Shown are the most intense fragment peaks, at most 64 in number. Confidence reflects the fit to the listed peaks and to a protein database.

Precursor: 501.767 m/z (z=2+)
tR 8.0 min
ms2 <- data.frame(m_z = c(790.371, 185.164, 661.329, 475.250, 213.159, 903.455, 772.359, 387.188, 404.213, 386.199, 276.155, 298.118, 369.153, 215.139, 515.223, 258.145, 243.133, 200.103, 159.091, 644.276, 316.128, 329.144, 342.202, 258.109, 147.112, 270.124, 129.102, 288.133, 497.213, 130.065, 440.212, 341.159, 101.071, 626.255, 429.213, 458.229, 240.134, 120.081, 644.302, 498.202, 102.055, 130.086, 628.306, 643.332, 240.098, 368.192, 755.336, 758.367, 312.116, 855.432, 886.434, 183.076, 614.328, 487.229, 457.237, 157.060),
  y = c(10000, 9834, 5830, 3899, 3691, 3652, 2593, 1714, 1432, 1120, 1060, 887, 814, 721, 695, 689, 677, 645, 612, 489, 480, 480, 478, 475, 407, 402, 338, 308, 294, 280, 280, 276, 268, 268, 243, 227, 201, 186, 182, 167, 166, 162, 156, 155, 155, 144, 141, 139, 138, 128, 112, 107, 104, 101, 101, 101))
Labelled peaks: imm(Q) (101.07); imm(E) (102.06); y(1)-18 (129.10); y(1)-17 (130.09); y(1) (147.11); imm(W) (159.09); a(2) (185.16); int. AQ (200.10); b(2) (213.16); int. LE-28 (215.14); int. QE-18 (240.10); int. LE (243.13); int. QE (258.11); y(2)-18 (258.15); y(2) (276.16); int. EW-28 (288.13); int. EW-18 (298.12); int. EW (316.13); int. AQE (329.14); b(3) (342.20); y(3)-18 (386.20); y(3)-17 (387.19); y(3) (404.21); int. LEW (429.21); y(4)-18 (457.24); y(4) (475.25); int. EWAQ (515.22); y(5)-17 (644.30); y(5) (661.33); y(6)-18 (772.36); y(6) (790.37); y(7)-17 (886.43); y(7) (903.46)
Peptide candidates:
#1 VLEWAQEK: high
PTMs: none; Theoretical neutral mass: 1001.5182 Da; Matched intensity: 91%; Bond coverage: 7 of 7; Measured neutral mass: 1001.519 Da; Order not shown by the fragments: none

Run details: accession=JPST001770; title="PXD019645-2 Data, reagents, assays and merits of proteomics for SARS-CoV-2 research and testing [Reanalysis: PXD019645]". Proteolysis was carried out with trypsin. The instrument was Orbitrap Fusion Lumos.